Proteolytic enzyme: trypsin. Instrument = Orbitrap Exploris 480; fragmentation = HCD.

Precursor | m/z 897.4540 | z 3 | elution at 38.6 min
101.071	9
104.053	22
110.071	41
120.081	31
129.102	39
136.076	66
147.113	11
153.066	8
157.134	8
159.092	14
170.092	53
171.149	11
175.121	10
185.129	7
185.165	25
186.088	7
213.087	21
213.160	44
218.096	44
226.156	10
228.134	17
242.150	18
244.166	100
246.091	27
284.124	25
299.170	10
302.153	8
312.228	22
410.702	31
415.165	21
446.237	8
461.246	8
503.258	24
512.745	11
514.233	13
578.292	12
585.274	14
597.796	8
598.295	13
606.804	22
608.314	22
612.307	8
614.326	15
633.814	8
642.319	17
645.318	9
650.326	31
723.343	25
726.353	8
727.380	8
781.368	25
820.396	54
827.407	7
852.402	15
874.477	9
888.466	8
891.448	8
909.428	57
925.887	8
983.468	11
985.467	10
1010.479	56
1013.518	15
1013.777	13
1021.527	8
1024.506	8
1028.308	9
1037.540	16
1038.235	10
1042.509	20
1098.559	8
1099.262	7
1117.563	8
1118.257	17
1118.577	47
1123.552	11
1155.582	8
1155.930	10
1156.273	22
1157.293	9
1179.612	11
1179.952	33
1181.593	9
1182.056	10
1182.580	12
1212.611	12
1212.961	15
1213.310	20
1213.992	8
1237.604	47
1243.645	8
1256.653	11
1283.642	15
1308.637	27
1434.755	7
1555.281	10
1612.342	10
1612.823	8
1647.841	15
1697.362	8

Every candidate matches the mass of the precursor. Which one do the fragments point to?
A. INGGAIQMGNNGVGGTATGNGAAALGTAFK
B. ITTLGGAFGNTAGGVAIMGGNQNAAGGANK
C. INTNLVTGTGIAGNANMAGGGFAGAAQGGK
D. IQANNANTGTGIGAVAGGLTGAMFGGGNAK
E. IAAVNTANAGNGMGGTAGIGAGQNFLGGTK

Option: D; peptide: IQANNANTGTGIGAVAGGLTGAMFGGGNAK.

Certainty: 0.99
Annotated peaks: 101.07 -> Imm-Q, 104.05 -> Imm-M, 120.08 -> Imm-F, 129.10 -> y1-18, 147.11 -> y1, 186.09 -> internal-AGG, 228.13 -> internal-GIG, 242.15 -> b2, 299.17 -> internal-GIGA, 446.24 -> y5, 503.26 -> y6, 612.31 -> b6, 650.33 -> y7, 726.35 -> b7, 781.37 -> y8, 827.41 -> b8, 852.40 -> y9, 891.45 -> p-18^3+, 909.43 -> y10, 985.47 -> b10, 1010.48 -> y11, 1042.51 -> b11, 1123.55 -> y12, 1155.58 -> b12, 1212.61 -> b13, 1237.60 -> y14, 1283.64 -> b14, 1308.64 -> y15